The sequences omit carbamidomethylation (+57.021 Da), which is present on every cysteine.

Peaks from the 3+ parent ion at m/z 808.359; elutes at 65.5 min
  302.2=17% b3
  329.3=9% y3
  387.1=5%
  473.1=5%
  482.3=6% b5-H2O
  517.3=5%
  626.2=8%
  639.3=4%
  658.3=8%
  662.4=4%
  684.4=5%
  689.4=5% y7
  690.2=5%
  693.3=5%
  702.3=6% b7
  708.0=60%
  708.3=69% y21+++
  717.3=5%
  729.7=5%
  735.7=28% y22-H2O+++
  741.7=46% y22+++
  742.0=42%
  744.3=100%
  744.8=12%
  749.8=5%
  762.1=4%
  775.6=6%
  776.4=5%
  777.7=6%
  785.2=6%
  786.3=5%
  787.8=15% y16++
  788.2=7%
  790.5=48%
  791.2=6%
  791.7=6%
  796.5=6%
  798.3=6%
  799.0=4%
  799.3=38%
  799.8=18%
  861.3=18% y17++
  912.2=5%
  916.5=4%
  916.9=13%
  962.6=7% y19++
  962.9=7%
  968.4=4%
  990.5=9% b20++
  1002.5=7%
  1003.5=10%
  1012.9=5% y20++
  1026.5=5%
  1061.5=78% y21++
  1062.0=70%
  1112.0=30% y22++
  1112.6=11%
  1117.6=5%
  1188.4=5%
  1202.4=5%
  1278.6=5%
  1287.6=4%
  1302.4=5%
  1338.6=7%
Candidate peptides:
- SITPTSDFPSGASAHYDSSADGPR (fairly confident, 90%)
Modifications: none; Monoisotopic mass: 2422.0673 Da; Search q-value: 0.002; Observed mass: 2422.055 Da; Order not shown by the fragments: S1-I2, S6-D7, P9-D17, S18-A20, G22-R24

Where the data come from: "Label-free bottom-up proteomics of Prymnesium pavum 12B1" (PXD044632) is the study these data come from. Sampled organism(s): Prymnesium parvum. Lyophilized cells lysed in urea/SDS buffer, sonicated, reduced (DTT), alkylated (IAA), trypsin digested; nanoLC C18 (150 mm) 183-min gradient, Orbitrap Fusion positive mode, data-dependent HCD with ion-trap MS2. Digestion: trypsin. Note that the data were acquired on Orbitrap Fusion with CID fragmentation. Fragment masses are of low resolution, good to about 0.5 m/z.